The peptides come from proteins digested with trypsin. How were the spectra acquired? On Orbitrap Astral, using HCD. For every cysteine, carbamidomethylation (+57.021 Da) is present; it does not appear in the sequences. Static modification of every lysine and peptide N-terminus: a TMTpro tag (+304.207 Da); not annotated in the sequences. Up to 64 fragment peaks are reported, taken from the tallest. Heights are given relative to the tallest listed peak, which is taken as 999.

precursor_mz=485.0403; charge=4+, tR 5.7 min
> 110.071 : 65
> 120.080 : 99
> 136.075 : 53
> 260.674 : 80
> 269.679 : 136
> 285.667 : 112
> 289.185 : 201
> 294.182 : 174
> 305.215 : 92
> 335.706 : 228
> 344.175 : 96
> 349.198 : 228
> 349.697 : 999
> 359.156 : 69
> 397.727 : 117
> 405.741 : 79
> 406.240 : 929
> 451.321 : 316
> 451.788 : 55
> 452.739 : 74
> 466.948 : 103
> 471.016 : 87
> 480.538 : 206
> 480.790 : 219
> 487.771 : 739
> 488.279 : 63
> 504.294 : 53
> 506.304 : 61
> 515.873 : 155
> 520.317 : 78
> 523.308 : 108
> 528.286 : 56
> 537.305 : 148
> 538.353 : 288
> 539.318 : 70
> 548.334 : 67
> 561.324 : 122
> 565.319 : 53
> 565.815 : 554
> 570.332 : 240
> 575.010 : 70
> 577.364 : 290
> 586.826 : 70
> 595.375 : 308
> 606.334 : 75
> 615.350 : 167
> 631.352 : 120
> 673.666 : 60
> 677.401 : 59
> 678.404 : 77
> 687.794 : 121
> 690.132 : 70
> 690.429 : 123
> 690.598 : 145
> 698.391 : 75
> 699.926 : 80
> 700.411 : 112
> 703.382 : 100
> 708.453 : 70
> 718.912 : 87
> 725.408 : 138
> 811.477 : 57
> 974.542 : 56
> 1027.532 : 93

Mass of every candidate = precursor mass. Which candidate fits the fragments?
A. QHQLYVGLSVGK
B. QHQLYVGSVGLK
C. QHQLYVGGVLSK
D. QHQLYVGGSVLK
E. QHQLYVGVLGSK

Result: E, QHQLYVGVLGSK.

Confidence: 0.98
Annotated peaks: y1 = 451.321, y2 = 538.353, y2^2 = 269.679, y3 = 595.375, y4 = 708.453, b2 = 570.332, b2^2 = 285.667, b3 = 698.391, b3^2 = 349.697, b4 = 811.477, b4^2 = 406.240, b5 = 974.542, b5^2 = 487.771, b6^2 = 537.305, b7^2 = 565.815, b8^2 = 615.350, b10^2 = 700.411, y2-H2O^2 = 260.674, y3-H2O = 577.364, y3-H2O^2 = 289.185, b4-NH3^2 = 397.727, precursor-H2O^4 = 480.538, precursor-NH3^4 = 480.790, imm. H = 110.071, imm. Y = 136.075, tag ion = 305.215